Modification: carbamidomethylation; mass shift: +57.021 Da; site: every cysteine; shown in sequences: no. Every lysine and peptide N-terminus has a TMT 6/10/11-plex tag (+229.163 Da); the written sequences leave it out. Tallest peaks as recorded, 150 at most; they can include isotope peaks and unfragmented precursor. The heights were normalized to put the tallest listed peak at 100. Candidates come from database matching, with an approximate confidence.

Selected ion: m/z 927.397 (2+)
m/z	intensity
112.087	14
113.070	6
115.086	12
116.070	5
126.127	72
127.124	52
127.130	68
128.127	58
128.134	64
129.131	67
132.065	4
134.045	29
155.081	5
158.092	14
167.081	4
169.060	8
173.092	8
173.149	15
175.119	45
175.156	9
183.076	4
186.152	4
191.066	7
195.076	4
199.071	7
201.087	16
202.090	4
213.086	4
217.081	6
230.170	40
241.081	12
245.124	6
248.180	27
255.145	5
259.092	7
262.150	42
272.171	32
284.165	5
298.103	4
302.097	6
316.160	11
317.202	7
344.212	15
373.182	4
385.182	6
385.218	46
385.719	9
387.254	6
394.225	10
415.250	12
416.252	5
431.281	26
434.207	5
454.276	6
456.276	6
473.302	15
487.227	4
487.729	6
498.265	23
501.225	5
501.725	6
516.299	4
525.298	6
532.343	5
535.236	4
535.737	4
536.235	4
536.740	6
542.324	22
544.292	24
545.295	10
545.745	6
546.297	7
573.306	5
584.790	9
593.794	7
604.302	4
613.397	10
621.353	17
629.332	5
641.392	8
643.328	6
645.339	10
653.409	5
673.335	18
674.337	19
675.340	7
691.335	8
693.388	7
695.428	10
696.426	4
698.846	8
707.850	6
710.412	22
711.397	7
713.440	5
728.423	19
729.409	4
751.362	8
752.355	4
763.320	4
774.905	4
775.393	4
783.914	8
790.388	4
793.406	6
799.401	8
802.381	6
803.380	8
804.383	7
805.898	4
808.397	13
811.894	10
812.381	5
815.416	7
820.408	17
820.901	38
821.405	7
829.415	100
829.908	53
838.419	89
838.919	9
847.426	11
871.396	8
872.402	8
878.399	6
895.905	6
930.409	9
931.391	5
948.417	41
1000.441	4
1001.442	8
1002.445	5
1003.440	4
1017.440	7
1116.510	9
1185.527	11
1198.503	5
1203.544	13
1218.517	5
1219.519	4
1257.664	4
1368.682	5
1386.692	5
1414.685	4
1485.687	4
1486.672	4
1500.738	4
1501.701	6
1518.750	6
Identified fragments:
- 175.119: y1
- 262.150: y2
- 604.302: y5
- 691.335: y6
- 948.417: y8
- 317.202: b1
- 473.302: b2
- 158.092: y1-NH3
- 245.124: y2-NH3
- 373.182: y3-H2O
- 930.409: y8-H2O
- 931.391: y8-NH3
- 1017.440: y9-H3PO4
- 1116.510: y10-H3PO4
- 456.276: b2-NH3
- 542.324: b3-H3PO4
- 641.392: b4-H3PO4
- 808.397: b5-H3PO4
- 878.399: precursor-H3PO4^2+
- 112.087: immonium R-NH3
- 230.170: intact tag
- 126.127: reporter
- 127.124: reporter
- 127.130: reporter
- 128.127: reporter
- 128.134: reporter
- 129.131: reporter
Candidate sequences:
#1 SRS[Phospho]VS[Phospho]PCSNVESR - 98%
Modified residues: phosphorylation on S3 and phosphorylation on S5; Molecular formula: C64[13C]4H119N22[15N]O31P2S; Calculated monoisotopic mass: 1852.7743 Da; Backbone bonds with an ion: 7 of 12; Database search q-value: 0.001; Species: Homo sapiens; Neutral mass: 1852.779 Da; Stretches of unproven order: S3-S5, P6-C7, N9-E11

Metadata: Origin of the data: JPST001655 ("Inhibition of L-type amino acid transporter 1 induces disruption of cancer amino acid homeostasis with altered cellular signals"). Sampled organism(s): Homo sapiens. Recorded for this sample: material: biliary tract cancer cells; strain: KKU-100; time: 15 min; extract: Fe(III)-IMAC phosphopeptide enrichment. Enzyme used for proteolysis: trypsin. Acquired on Q Exactive.